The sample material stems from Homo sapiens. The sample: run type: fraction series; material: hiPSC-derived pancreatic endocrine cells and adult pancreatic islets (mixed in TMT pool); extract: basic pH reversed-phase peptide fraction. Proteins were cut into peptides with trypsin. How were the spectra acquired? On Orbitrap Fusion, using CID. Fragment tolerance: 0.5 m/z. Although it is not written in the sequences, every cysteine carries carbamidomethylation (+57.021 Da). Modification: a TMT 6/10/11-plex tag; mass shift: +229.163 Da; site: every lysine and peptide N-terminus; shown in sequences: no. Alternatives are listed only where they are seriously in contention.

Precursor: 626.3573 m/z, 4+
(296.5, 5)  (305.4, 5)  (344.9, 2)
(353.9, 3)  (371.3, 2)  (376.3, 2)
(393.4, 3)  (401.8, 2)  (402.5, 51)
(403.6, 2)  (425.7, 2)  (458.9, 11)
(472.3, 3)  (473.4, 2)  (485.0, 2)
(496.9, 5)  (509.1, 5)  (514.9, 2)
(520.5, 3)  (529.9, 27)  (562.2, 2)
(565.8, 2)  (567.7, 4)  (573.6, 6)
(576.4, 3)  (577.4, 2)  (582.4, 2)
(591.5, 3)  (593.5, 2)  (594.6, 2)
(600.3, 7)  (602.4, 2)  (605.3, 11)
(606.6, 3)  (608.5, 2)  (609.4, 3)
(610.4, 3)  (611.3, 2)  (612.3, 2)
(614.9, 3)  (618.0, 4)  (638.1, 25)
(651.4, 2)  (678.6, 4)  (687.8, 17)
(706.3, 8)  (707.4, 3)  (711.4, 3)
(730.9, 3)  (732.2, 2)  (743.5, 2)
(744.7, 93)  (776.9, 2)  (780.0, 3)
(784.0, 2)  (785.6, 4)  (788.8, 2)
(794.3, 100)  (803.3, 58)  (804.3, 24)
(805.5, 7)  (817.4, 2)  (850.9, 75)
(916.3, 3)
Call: KSNLDEEVNVIPPHTPVR
ID confidence: 0.99
Also possible: none found
Modified residues: only the fixed ones
Chemical formula: C105[13C]8H186N28[15N]2O33
Calculated monoisotopic mass: 2501.4008 Da
Precursor mass error: -0.3 ppm
Intensity explained: 73%
Backbone bonds with an ion: 8 of 17
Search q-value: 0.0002
Source protein: Retinoblastoma-associated protein (RB1, P06400)
Location: 359-376
Neutral mass: 2501.400 Da
Residues whose order the peaks leave open: K1-E7, T15-R18
Peaks accounted for:
(296.5, 5)[n/a]  (305.4, 5)[n/a]  (344.9, 2)[n/a]
(353.9, 3)[n/a]  (371.3, 2)[n/a]  (376.3, 2)[n/a]
(393.4, 3)[n/a]  (401.8, 2)[n/a]  (402.5, 51)[y7 2+]
(403.6, 2)[n/a]  (425.7, 2)[n/a]  (458.9, 11)[y8 2+]
(472.3, 3)[y4]  (473.4, 2)[n/a]  (485.0, 2)[n/a]
(496.9, 5)[n/a]  (509.1, 5)[n/a]  (514.9, 2)[n/a]
(520.5, 3)[n/a]  (529.9, 27)[n/a]  (562.2, 2)[n/a]
(565.8, 2)[n/a]  (567.7, 4)[n/a]  (573.6, 6)[n/a]
(576.4, 3)[n/a]  (577.4, 2)[n/a]  (582.4, 2)[n/a]
(591.5, 3)[n/a]  (593.5, 2)[n/a]  (594.6, 2)[n/a]
(600.3, 7)[n/a]  (602.4, 2)[n/a]  (605.3, 11)[n/a]
(606.6, 3)[n/a]  (608.5, 2)[n/a]  (609.4, 3)[y5]
(610.4, 3)[n/a]  (611.3, 2)[n/a]  (612.3, 2)[n/a]
(614.9, 3)[y11 2+]  (618.0, 4)[n/a]  (638.1, 25)[b7 2+]
(651.4, 2)[n/a]  (678.6, 4)[n/a]  (687.8, 17)[b8 2+]
(706.3, 8)[y6]  (707.4, 3)[y6 iso1]  (711.4, 3)[n/a]
(730.9, 3)[n/a]  (732.2, 2)[n/a]  (743.5, 2)[n/a]
(744.7, 93)[b9 2+]  (776.9, 2)[n/a]  (780.0, 3)[n/a]
(784.0, 2)[n/a]  (785.6, 4)[n/a]  (788.8, 2)[n/a]
(794.3, 100)[b10 2+]  (803.3, 58)[y7]  (804.3, 24)[y7 iso1]
(805.5, 7)[n/a]  (817.4, 2)[n/a]  (850.9, 75)[b11 2+]
(916.3, 3)[n/a]